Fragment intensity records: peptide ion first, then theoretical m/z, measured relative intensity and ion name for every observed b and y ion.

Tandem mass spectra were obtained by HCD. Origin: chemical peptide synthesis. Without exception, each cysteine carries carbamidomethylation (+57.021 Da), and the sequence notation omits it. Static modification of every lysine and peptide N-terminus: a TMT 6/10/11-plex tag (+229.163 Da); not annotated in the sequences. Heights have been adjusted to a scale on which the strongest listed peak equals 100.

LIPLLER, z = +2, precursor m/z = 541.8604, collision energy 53
175.119	84	y1
304.162	7	y2
343.254	76	b1
417.246	5	y3
456.338	100	b2
553.391	9	b3
627.382	15	y5
666.475	7	b4
740.466	4	y6

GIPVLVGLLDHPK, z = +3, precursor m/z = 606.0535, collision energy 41
237.168	2	y2(2+)
287.192	9	b1
305.697	6	y3(2+)
376.276	17	y1
400.276	35	b2
419.753	1	y5(2+)
473.328	100	y2
497.328	3	b3
504.806	1	y7(2+)
596.397	45	b4
610.387	10	y3
709.481	38	b5
725.414	6	y4
808.549	8	b6
838.498	3	y5
865.571	24	b7
978.655	6	b8
1008.604	5	y7
1091.739	1	b9
1206.766	6	b10

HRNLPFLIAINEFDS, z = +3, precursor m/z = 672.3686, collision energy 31
106.050	4	y1
221.077	14	y2
368.145	4	y3
497.793	6	b6(2+)
554.335	27	b7(2+)
610.877	44	b8(2+)
637.373	1	b3
646.395	100	b9(2+)
702.938	40	b10(2+)
750.457	2	b4
759.959	55	b11(2+)
824.480	72	b12(2+)
898.014	7	b13(2+)
955.528	4	b14(2+)
1291.784	2	b9

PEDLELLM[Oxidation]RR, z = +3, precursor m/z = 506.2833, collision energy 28
175.119	11	y1
352.715	39	y5(2+)
473.779	100	y7(2+)
571.292	61	b3
671.866	11	b9(2+)
684.377	11	b4
813.419	22	b5

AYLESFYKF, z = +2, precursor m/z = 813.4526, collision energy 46
301.207	100	b1
464.271	87	b2
523.344	23	y2
577.355	43	b3
686.407	17	y3
706.397	55	b4
793.429	39	b5
833.476	7	y4
920.508	7	y5
940.498	8	b6
1049.551	3	y6
1103.561	3	b7

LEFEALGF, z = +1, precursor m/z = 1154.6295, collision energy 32
343.254	17	b1
472.297	40	b2
619.365	25	b3
748.408	90	b4
819.445	100	b5
932.529	56	b6
989.551	21	b7

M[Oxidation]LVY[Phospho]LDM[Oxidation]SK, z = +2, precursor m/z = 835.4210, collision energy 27
376.276	26	y1
377.206	58	b1
463.308	20	y2
490.290	34	b2
589.358	40	b3
610.343	100	y3
725.370	19	y4
832.388	12	b4
838.454	15	y5
945.472	9	b5
1060.499	56	b6
1081.484	21	y6
1180.552	14	y7
1207.534	4	b7
1293.636	19	y8

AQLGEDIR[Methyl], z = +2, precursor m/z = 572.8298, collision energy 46
189.135	46	y1
301.207	23	b1
302.219	100	y2
417.246	3	y3
429.266	26	b2
542.350	5	b3
599.371	6	b4
603.310	1	y5
728.414	4	b5
843.441	9	b6
844.452	3	y7

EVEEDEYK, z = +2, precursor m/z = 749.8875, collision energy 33
359.213	92	b1
376.276	64	y1
458.281	41	b2
539.339	51	y2
587.324	38	b3
668.382	75	y3
716.366	34	b4
783.409	33	y4
831.393	100	b5
912.451	30	y5
960.436	51	b6
1041.494	44	y6
1123.499	17	b7
1140.562	57	y7